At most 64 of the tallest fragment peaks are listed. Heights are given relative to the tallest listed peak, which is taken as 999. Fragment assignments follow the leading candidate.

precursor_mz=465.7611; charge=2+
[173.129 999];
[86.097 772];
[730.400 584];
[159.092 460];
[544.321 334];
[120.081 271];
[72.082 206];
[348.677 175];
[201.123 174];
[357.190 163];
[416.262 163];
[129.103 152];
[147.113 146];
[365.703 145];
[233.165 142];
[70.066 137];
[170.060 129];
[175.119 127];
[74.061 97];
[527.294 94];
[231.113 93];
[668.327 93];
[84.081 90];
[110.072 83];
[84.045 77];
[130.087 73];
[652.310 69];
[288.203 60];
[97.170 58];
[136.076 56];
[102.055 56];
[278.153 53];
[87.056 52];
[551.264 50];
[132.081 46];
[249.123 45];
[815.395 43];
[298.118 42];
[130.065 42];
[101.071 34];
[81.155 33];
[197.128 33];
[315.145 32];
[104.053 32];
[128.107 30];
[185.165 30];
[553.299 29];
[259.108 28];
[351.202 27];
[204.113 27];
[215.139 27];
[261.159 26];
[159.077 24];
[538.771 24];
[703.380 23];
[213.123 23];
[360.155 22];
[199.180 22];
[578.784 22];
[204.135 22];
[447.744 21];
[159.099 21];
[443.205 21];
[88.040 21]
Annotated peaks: {"175.119": "y1 +R", "288.203": "y2 +I", "416.262": "y3 +Q", "544.321": "y4 +Q", "730.400": "y5 +W", "365.703": "y5++", "201.123": "b2 +SL", "527.294": "y4-NH3", "357.190": "y5-NH3++", "173.129": "a2", "315.145": "int(WQ)", "443.205": "int(WQQ)", "84.045": "Imm-Q-NH3", "86.097": "Imm-L/I", "101.071": "Imm-Q", "159.092": "Imm-W"}
Proposed peptide: SLWQQIR
Confidence: near certain
Modifications: none
Molecular formula: C42H67N13O11
Monoisotopic mass: 929.5083 Da
Mass error: -0.7 ppm
Explained intensity: 58%
Bond coverage: 5 of 6
From protein: Protein clueless (clu, A1ZAB5)
Location: 1018-1024
Observed mass: 929.508 Da
Stretches of unproven order: S1-L2

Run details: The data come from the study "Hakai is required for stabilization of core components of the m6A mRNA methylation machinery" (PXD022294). Source species: Drosophila melanogaster. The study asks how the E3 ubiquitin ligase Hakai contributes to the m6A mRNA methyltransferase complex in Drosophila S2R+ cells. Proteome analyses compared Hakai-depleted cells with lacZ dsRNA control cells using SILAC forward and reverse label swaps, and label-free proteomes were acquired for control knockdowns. Conditions of this sample: strain: S2R+; material: cells; genotype: control knockdown (lacZ dsRNA). Enzymatic digestion was performed using trypsin. The instrument was Q Exactive Plus, and the fragmentation method was HCD.